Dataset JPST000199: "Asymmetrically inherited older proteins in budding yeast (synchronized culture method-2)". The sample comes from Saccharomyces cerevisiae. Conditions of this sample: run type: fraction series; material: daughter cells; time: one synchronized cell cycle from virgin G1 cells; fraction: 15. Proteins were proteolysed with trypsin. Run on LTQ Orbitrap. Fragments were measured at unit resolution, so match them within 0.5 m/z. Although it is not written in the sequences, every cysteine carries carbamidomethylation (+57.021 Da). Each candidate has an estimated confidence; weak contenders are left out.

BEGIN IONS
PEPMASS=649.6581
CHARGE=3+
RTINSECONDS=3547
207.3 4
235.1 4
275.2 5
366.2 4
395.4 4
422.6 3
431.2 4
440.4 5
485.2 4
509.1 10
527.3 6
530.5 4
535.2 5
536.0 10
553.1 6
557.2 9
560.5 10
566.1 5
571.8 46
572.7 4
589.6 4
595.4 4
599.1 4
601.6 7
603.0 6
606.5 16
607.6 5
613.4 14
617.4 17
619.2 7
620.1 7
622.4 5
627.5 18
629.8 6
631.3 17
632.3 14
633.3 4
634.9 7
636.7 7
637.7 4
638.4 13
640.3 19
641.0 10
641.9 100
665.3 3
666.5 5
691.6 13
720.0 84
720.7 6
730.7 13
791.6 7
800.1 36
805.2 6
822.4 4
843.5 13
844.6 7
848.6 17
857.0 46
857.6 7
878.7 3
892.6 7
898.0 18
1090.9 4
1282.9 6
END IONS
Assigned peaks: y11(2+) 641.9 | y13(2+) 720.0 | y15(2+) 857.0 | y15(3+) 571.8 | y14(2+) 800.1 | y5 617.4 | y12(2+) 691.6 | y6 730.7 | y7 843.5 | y9(2+) 536.0 | b4 509.1 | y16(2+) 892.6 | y7 M+1 844.6 | a2 207.3 | b2 235.1 | b6 665.3
Ranking:
- YANCGVPDQVIISHAFR [confident]
Formula: C86H131N25O25S | Error: +2.9 ppm | Share of listed intensity explained: 53% | Backbone bonds with an ion: 10 of 16 | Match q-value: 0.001 | Taxon: Saccharomyces cerevisiae | Order not fixed by the main ion series: P7-D8, Q9-V10, S13-R17